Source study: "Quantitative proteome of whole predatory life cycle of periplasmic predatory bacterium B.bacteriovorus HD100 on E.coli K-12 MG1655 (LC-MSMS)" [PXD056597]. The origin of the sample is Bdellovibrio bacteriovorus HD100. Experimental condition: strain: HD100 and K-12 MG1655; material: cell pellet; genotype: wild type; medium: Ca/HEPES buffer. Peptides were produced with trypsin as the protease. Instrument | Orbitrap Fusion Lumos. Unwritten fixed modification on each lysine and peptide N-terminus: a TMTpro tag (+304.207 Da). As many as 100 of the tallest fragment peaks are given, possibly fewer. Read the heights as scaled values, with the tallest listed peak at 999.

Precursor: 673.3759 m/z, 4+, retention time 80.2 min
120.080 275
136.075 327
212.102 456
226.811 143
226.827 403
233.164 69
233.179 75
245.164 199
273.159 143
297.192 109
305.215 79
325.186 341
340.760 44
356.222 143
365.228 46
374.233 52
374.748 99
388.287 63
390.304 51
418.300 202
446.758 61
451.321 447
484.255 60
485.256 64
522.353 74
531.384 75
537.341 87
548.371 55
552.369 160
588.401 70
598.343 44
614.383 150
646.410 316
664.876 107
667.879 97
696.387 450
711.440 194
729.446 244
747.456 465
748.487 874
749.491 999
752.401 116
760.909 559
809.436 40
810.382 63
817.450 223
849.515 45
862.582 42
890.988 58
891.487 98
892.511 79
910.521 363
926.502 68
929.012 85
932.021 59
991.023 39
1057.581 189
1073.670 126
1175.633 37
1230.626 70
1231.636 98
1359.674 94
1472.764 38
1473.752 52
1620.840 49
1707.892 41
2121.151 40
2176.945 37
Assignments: y1 451.321, y2 614.383, y3 711.440, y3++ 356.222, y9++ 667.879, y10++ 696.387, y11++ 760.909, y12++ 817.450, y13++ 890.988, b1 418.300, b2 531.384, b3 646.410, b4 747.456, b5 910.521, b6 1057.581, b14++ 926.502, y11-NH3++ 752.401, b4-H2O 729.446, b5-H2O 892.511, a1 390.304, imm(F) 120.080, imm(Y) 136.075, intact tag 305.215, y13++ M+1 891.487
Candidates, best first:
  ILDTYFIEGGRPANQPYK (confidence 99%)
Modified residues: only the fixed ones | Monoisotopic mass: 2689.4725 Da | Share of listed intensity explained: 47% | Bond coverage: 13 of 17 | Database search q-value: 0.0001 | Order taken from the database: G10-N14